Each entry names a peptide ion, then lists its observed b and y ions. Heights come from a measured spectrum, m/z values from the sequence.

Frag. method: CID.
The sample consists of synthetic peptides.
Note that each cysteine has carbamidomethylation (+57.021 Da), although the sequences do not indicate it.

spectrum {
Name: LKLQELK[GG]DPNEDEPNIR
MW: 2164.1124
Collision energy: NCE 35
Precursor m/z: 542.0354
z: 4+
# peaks
175.119=30 y1,
242.186=60 b2,
250.153=390 y4 2+,
288.203=40 y2,
306.689=10 b5 2+,
314.674=20 y5 2+,
355.270=30 b3,
363.231=110 b6 2+,
372.188=40 y6 2+,
402.246=90 y3,
431.910=50 b10 3+,
436.709=30 y7 2+,
474.924=110 b11 3+,
480.895=20 y11 3+,
483.329=50 b4,
484.300=330 b7 2+,
493.731=60 y8 2+,
499.299=999 y4,
513.267=470 b12 3+,
518.590=20 y12 3+,
556.281=539 b13 3+,
588.632=30 b14 3+,
590.340=40 b9 2+,
599.770=80 y10 2+,
612.372=110 b5,
626.646=10 b15 3+,
628.341=160 y5,
641.985=70 y15 3+,
647.362=160 b10 2+,
664.341=20 b16 3+,
684.683=60 y16 3+,
711.883=160 b11 2+,
720.839=150 y11 2+,
725.456=100 b6,
743.368=150 y6,
769.396=260 b12 2+,
777.381=40 y12 2+,
833.918=300 b13 2+,
841.903=40 y13 2+,
872.411=40 y7,
967.594=10 b7,
986.454=10 y8,
1083.506=10 y9
}

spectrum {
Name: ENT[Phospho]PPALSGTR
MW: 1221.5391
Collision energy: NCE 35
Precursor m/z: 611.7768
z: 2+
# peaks
175.119=30 y1,
244.093=60 b2,
276.167=90 y2,
333.188=300 y3,
351.201=20 y7 2+,
399.727=480 y8 2+,
420.220=999 y4,
425.107=160 b3,
490.234=60 y9 2+,
522.160=50 b4,
533.304=410 y5,
547.255=120 y10 2+,
690.249=20 b6,
701.394=130 y7,
798.447=410 y8,
803.333=90 b7,
947.387=70 b9,
979.461=20 y9,
1048.435=20 b10,
1093.504=220 y10
}

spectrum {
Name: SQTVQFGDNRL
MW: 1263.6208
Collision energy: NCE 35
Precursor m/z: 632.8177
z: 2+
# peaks
216.098=195 b2,
288.203=52 y2,
317.146=130 b3,
402.246=208 y3,
416.214=169 b4,
425.214=26 y7 2+,
474.749=13 y8 2+,
517.273=169 y4,
525.272=104 y9 2+,
544.273=208 b5,
567.270=597 b10 2+,
574.294=895 y5,
589.302=156 y10 2+,
691.341=208 b6,
721.363=700 y6,
748.362=78 b7,
849.421=999 y7,
863.389=104 b8,
948.490=285 y8,
977.432=26 b9,
1049.537=623 y9
}

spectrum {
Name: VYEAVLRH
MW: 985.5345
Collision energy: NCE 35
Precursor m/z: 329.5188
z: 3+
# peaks
156.077=100 y1,
213.135=20 y3 2+,
263.139=160 b2,
298.187=40 y5 2+,
312.178=50 y2,
362.709=629 y6 2+,
392.182=20 b3,
416.240=80 b7 2+,
425.262=80 y3,
444.240=999 y7 2+,
463.219=30 b4,
524.330=20 y4,
595.367=50 y5
}

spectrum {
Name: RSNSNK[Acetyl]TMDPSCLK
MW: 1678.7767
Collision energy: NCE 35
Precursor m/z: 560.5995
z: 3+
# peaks
223.111=50 b4 2+,
244.140=30 b2,
260.197=80 y2,
302.660=200 y5 2+,
358.183=20 b3,
360.173=150 y6 2+,
365.186=509 b6 2+,
415.709=460 b7 2+,
420.228=20 y3,
425.694=190 y7 2+,
445.215=40 b4,
476.217=160 y8 2+,
481.230=460 b8 2+,
507.260=60 y4,
538.743=999 b9 2+,
587.269=30 b10 2+,
604.312=839 y5,
618.292=30 y10 2+,
630.786=20 b11 2+,
661.808=180 y11 2+,
710.801=50 b12 2+,
718.829=40 y12 2+,
719.339=889 y6,
729.364=150 b6,
762.345=90 y13 2+,
767.343=230 b13 2+,
830.411=140 b7,
850.380=480 y7,
951.427=260 y8,
961.452=30 b8,
1076.479=60 b9
}

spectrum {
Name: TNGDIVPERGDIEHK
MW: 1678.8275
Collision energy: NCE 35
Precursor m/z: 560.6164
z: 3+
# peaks
216.098=70 b2,
273.119=10 b3,
284.172=20 y2,
388.146=30 b4,
427.728=10 y7 2+,
492.249=20 y8 2+,
501.230=20 b5,
526.298=30 y4,
540.775=639 y9 2+,
590.309=490 y10 2+,
600.299=30 b6,
646.852=330 y11 2+,
698.347=20 y6,
704.365=150 y12 2+,
732.876=999 y13 2+,
767.368=30 b14 2+,
789.897=70 y14 2+
}

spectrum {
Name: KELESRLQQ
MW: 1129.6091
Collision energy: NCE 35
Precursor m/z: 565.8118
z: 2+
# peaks
258.145=129 b2,
371.229=32 b3,
372.206=64 b6 2+,
388.219=32 y3,
437.243=97 y7 2+,
492.777=774 b8 2+,
500.271=226 b4,
501.764=161 y8 2+,
544.320=419 y4,
631.352=483 y5,
743.405=129 b6,
760.395=387 y6,
856.489=226 b7,
873.479=999 y7,
984.547=290 b8,
1002.521=902 y8
}